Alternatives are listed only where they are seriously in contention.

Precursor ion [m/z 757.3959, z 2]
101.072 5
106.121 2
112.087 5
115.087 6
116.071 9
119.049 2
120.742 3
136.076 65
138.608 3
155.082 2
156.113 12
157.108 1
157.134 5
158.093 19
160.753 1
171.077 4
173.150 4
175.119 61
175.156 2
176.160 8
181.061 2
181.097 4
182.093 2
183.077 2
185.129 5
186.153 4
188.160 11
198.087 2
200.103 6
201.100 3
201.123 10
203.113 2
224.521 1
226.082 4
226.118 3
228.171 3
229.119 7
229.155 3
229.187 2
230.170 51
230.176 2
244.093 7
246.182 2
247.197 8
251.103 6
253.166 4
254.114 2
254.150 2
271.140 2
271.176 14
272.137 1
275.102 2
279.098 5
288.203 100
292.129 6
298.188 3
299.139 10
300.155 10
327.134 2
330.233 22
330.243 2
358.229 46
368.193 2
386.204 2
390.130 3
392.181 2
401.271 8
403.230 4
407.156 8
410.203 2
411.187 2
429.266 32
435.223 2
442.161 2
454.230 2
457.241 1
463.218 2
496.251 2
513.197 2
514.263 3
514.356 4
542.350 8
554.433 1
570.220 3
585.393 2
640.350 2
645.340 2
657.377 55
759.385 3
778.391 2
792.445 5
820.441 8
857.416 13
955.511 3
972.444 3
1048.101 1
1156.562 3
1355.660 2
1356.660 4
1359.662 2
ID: [TMT6plex]-QAIDYYQDLR
ID confidence: near certain
Elemental formula: C65[13C]4H105N16[15N]O21
Bonds covered: 8 of 9
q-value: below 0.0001
Precursor neutral mass: 1512.777 Da
Assignments: 175.119 -> y1, 288.203 -> y2, 403.230 -> y3, 857.416 -> y6, 972.444 -> y7, 1156.562 -> y9, 358.229 -> b1, 429.266 -> b2, 542.350 -> b3, 657.377 -> b4, 820.441 -> b5, 157.108 -> y1-H2O, 158.093 -> y1-NH3, 271.176 -> y2-NH3, 386.204 -> y3-NH3, 514.263 -> y4-NH3, 640.350 -> b4-NH3, 330.233 -> a1, 401.271 -> a2, 514.356 -> a3, 792.445 -> a5, 157.134 -> internal-AI-CO, 185.129 -> internal-AI, 201.123 -> internal-ID-CO, 229.119 -> internal-ID, 244.093 -> internal-QD, 251.103 -> internal-DY-CO, 279.098 -> internal-DY, 292.129 -> internal-YQ, 299.139 -> internal-YY-CO, 300.155 -> internal-AID, 327.134 -> internal-YY, 392.181 -> internal-IDY, 407.156 -> internal-YQD, 442.161 -> internal-DYY, 463.218 -> internal-AIDY, 570.220 -> internal-DYYQ, 101.072 -> imm(Q), 112.087 -> imm(R-NH3), 136.076 -> imm(Y), 230.170 -> tag ion

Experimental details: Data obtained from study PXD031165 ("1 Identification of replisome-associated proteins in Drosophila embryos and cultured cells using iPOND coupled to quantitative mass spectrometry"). organism=Drosophila melanogaster. Recorded for this sample: material: whole embryos; time: 3-5 h after egg laying (post-MZT); extract: iPOND streptavidin pull-down of EdU-labelled nascent chromatin; multiplexed conditions: EdU pulse and thymidine chase replicates. Digestion enzyme: trypsin. Precursor fragmentation: HCD.